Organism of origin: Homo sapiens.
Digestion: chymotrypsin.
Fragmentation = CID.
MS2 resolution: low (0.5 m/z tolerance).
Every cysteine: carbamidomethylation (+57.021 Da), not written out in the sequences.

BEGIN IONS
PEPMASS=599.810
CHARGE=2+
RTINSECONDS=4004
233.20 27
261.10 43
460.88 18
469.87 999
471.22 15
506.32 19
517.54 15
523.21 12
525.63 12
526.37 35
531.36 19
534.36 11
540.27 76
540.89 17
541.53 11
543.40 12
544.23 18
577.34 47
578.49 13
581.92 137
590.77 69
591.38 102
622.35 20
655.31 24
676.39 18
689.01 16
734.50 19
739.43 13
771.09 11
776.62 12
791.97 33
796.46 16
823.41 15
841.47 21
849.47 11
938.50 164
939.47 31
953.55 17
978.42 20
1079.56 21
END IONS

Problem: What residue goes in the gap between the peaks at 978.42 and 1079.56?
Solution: The match is threonine (T): gap 101.14, residue mass 101.05.

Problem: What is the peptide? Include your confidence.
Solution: FIDFVARETT
How sure: 99%

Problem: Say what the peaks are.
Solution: 469.87 y(8) 2+ | 938.50 y(8) | 540.27 b(9) 2+ | 590.77 parent-H2O 2+ | 577.34 y(5) | 261.10 b(2) | 526.37 y(9) 2+ | 939.47 y(8) isotope | 233.20 a(2) | 1079.56 b(9) | 978.42 b(8) | 622.35 b(5) | 578.49 y(5) isotope | 849.47 b(7)